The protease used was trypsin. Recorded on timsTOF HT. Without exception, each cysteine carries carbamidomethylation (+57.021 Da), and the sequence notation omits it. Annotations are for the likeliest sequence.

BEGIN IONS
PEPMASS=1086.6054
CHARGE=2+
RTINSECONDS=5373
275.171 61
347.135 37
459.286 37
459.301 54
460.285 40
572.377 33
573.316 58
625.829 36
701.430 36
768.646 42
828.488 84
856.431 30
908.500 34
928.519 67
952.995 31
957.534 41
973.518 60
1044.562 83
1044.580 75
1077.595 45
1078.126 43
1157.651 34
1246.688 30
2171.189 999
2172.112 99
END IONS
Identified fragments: 275.171: y2 +QK; 459.286: y4 +AL; 572.377: y5 +L; 828.488: y7 +QQ; 957.534: y8 +E; 1044.562: y9 +S; 1157.651: y10 +L; 973.518: y17(2+); 928.519: b8; 1077.595: precursor-18(2+); 347.135: internal MSQ
Candidate peptides:
1. LLMSQIELSLSEQQLALQK	99%
PTMs: none | Chemical formula: C95H166N24O31S | Monoisotopic mass: 2171.1872 Da | Mass error: +4.2 ppm | Intensity explained: 27% | Residues the ladder does not order: M3-L8, A16-L17, Q18-K19